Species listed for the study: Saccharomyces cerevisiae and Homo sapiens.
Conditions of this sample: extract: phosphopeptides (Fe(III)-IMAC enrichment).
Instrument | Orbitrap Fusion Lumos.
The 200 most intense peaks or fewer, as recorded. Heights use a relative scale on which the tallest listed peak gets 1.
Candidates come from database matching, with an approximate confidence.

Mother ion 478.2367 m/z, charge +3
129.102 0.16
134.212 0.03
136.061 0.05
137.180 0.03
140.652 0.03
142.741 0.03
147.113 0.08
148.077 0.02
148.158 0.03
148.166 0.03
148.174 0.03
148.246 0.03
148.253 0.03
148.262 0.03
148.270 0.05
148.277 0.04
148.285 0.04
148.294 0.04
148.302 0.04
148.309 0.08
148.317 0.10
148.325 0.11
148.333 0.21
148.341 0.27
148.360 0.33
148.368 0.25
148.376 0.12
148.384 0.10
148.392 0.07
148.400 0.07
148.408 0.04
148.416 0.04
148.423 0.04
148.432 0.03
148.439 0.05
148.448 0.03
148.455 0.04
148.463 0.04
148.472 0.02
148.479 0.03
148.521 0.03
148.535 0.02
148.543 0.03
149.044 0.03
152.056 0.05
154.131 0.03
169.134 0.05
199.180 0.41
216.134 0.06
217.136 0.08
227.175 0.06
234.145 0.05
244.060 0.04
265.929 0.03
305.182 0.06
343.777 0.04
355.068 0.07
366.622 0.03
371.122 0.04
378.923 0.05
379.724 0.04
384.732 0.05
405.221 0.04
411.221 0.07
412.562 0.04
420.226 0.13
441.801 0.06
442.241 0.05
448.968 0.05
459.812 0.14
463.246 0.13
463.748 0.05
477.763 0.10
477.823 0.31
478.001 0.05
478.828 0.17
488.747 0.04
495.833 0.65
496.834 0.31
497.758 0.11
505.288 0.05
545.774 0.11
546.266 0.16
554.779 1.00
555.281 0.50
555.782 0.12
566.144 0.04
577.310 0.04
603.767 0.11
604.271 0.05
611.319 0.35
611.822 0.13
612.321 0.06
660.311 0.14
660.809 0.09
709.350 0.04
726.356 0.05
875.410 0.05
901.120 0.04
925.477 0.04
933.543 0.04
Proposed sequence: IINS[+79.9663]PHRTEASK - 99%
PTMs: phosphorylation on S4; Elemental formula: C57H98N19O22P; Theoretical neutral mass: 1431.6871 Da; Precursor mass error: +0.8 ppm
Peak annotations:
129.102: y1-H2O
147.113: y1
199.180: a2
216.134: y2-H2O
227.175: b2
234.145: y2
305.182: y3
463.246: y8^2+
463.748: y8^2+ isotope
497.758: y9-H3PO4^2+
554.779: y10-H3PO4^2+
555.281: y10-H3PO4^2+ isotope
555.782: y10-H3PO4^2+ 2nd isotope
603.767: y10^2+
604.271: y10^2+ isotope
611.319: y11-H3PO4^2+
611.822: y11-H3PO4^2+ isotope
612.321: y11-H3PO4^2+ 2nd isotope
660.311: y11^2+
660.809: y11^2+ isotope
925.477: y8